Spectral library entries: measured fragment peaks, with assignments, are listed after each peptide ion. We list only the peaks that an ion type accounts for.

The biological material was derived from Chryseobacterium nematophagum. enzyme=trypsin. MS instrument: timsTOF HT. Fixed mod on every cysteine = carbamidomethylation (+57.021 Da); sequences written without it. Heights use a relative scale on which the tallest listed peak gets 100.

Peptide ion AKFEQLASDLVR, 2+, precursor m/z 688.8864
329.20 2 b3-H2O+
347.21 6 b3+
370.25 2 y3-NH3+
387.27 6 y3+
405.18 4 int FEQ
451.26 1 y8++
476.25 3 b4+
502.30 1 y4+
589.31 2 y10++
589.33 8 y5+
604.31 4 b5+
660.36 21 y6+
680.36 2 precursor-NH3++
699.38 1 b6-H2O+
717.39 3 b6+
773.45 19 y7+
788.43 2 b7+
883.50 2 y8-H2O+
884.48 2 y8-NH3+
901.51 20 y8+
990.48 2 b9+
1012.54 1 y9-H2O+
1030.55 20 y9+
1159.60 1 y10-H2O+
1177.62 19 y10+
1305.72 14 y11+
1376.76 100 precursor+
P(correct): 99%